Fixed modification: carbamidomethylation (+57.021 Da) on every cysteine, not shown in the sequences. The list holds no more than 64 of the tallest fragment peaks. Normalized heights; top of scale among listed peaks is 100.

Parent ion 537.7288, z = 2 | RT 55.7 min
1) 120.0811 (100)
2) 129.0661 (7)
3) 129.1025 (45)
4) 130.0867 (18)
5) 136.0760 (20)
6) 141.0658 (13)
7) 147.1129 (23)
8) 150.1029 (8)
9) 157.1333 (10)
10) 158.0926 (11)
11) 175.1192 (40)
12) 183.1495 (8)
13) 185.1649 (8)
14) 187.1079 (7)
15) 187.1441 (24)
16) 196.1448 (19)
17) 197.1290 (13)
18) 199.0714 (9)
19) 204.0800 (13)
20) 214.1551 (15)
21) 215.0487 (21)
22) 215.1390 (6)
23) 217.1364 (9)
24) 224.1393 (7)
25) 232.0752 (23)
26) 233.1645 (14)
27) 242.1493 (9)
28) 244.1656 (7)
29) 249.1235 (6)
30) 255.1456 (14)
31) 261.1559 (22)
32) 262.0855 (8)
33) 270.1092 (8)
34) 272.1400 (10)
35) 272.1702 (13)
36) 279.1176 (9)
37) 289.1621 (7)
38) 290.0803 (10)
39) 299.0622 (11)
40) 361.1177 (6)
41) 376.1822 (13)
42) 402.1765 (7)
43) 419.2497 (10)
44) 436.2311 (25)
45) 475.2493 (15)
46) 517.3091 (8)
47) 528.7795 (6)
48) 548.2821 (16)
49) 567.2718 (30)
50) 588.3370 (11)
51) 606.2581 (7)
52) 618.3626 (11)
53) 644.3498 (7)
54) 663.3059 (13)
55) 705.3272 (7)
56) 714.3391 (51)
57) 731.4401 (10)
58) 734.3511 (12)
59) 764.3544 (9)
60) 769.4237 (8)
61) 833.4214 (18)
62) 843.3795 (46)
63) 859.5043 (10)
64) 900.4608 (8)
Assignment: ACEFMFNR
Conf.: 0.99
Modified residues: only the fixed ones
Elemental formula: C46H67N13O13S2
Calculated mass: 1073.4423 Da
Share of listed intensity explained: 35%
Order taken from the database: A1-C2
Peaks accounted for:
F immonium 120.0811
y1-NH3 158.0926
y1 175.1192
a2 204.0800
b2 232.0752
y2 289.1621
b3 361.1177
y3 436.2311
y4 567.2718
y5 714.3391
y6 843.3795

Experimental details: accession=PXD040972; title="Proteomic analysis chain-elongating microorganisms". Experimental condition: organism: Clostridium kluyveri-dominated enrichment culture; material: cell pellet; medium: mineral medium. Proteins were cut into peptides with trypsin. Acquisition details: instrument Q Exactive, fragmentation HCD.